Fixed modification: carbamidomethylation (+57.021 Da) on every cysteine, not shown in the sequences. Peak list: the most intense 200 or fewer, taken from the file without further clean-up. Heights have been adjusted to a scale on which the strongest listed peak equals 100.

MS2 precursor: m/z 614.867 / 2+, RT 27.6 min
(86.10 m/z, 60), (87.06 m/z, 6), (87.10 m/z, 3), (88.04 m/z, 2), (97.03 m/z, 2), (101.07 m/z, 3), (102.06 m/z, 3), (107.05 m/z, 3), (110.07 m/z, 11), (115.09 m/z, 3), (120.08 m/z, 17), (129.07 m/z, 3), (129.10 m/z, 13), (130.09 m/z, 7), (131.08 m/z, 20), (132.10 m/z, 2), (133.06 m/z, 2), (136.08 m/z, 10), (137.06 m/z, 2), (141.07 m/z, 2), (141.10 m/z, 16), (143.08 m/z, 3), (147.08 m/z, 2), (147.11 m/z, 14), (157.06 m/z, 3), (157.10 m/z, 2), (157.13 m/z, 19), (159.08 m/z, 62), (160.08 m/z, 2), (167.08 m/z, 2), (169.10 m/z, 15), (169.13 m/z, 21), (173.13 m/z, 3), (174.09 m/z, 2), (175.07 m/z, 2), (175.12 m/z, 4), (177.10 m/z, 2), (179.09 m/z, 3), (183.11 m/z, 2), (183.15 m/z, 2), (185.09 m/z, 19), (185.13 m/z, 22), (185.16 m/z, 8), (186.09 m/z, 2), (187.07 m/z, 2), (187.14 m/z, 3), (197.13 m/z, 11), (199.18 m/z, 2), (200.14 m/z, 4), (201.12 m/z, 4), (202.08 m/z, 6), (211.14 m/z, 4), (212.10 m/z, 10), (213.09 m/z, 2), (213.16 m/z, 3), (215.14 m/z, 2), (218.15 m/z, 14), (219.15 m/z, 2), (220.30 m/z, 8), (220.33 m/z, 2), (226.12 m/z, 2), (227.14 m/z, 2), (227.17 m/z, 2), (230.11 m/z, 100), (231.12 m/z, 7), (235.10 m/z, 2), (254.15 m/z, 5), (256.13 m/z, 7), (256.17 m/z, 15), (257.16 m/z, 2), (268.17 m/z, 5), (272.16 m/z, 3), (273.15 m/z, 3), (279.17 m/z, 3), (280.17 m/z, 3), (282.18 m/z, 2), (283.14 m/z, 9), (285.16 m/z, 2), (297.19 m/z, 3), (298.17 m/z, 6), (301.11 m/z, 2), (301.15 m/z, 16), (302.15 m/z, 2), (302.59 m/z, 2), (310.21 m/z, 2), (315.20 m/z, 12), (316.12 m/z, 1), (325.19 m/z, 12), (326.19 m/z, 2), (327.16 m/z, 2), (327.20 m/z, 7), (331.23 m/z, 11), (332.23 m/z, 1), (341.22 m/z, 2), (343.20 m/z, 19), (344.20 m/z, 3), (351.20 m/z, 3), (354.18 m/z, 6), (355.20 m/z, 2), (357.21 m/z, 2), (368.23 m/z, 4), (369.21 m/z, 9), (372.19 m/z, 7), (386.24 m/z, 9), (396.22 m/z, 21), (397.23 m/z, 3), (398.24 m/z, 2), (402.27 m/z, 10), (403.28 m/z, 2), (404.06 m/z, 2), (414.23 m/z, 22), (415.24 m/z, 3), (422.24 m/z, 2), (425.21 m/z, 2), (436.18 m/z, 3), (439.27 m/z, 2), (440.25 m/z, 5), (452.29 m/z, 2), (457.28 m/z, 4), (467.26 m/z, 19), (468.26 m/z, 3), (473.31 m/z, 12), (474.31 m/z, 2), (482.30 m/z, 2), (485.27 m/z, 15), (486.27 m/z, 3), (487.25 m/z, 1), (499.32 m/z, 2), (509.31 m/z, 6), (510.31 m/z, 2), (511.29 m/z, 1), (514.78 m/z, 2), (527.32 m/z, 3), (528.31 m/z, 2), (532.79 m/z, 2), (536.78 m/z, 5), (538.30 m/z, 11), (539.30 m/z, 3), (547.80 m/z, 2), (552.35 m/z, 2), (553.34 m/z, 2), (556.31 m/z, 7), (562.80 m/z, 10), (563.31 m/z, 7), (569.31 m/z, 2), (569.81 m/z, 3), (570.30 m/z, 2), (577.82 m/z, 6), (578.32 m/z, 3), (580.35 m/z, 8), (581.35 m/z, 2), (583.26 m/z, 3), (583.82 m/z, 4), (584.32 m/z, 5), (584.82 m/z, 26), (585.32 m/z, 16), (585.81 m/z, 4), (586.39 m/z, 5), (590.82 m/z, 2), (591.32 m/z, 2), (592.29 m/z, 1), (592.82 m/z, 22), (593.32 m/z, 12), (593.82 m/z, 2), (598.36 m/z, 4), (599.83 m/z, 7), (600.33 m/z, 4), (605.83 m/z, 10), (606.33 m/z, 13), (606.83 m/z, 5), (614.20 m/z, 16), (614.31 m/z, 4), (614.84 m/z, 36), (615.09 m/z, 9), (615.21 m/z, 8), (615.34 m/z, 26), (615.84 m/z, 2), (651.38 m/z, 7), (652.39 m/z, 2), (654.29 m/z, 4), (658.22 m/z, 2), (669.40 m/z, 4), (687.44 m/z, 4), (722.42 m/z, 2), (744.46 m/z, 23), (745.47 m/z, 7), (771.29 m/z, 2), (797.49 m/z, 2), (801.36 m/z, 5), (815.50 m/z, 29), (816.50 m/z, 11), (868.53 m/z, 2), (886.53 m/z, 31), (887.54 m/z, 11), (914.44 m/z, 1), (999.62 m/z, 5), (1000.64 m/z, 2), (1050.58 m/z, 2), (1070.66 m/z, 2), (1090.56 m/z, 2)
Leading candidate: SAALAAGTIAAIAK
Estimated confidence: 99%
Not ruled out: none found
Share of listed intensity explained: 53%
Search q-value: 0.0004
Protein's organism: Plasmodium falciparum
Measured neutral mass: 1227.719 Da
Peak labels: y1 at 147.11, y2 at 218.15, y3 at 331.23, y4 at 402.27, y5 at 473.31, y6 at 586.39, y7 at 687.44, y8 at 744.46, y9 at 815.50, y10 at 886.53, y11 at 999.62, y12 at 1070.66, b2 at 159.08, b3 at 230.11, b4 at 343.20, b5 at 414.23, b6 at 485.27, y1-H2O at 129.10, y1-NH3 at 130.09, y2-H2O at 200.14, y2-NH3 at 201.12, y9-H2O at 797.49, y10-H2O at 868.53, y12-NH3^2+ at 527.32, b2-H2O at 141.07, b3-H2O at 212.10, b4-H2O at 325.19, b5-H2O at 396.22, b6-H2O at 467.26, a2 at 131.08, a4 at 315.20, a5 at 386.24, a6 at 457.28, AG-CO internal at 101.07, AA-CO internal at 115.09, AG internal at 129.07, AA internal at 143.08, AL-CO internal at 157.13, AL internal at 185.13, TI-CO internal at 187.14, TI-H2O internal at 197.13, TI internal at 215.14, GTI-H2O internal at 254.15, AAL internal at 256.17, GTI internal at 272.16, AAGT internal at 301.15, AALA internal at 327.20, TIAA internal at 357.21, Imm-L/I at 86.10, Imm-L/I isotope at 87.10, b2 isotope at 160.08, y2 isotope at 219.15, b3 isotope at 231.12, AAGT internal isotope at 302.15, b4-H2O isotope at 326.19, y3 isotope at 332.23, b4 isotope at 344.20, b5-H2O isotope at 397.23, y4 isotope at 403.28, b5 isotope at 415.24, b6-H2O isotope at 468.26, y5 isotope at 474.31, y8 isotope at 745.47, y9 isotope at 816.50, y10 isotope at 887.54

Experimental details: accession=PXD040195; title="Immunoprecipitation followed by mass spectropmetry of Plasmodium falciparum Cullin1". Organism of origin: Plasmodium falciparum 3D7. Recorded for this sample: material: parasite lysate (asexual erythrocytic stages); genotype: PfCullin-1 GFP knock-in; treatment: GFP-Trap immunoprecipitation; time: asynchronous culture; medium: RPMI 1640-albumax with human erythrocytes; extract: GFP-Trap eluate, in-gel tryptic digest. Proteolytic enzyme: trypsin. Fragmentation by HCD; spectra measured on Q Exactive HF.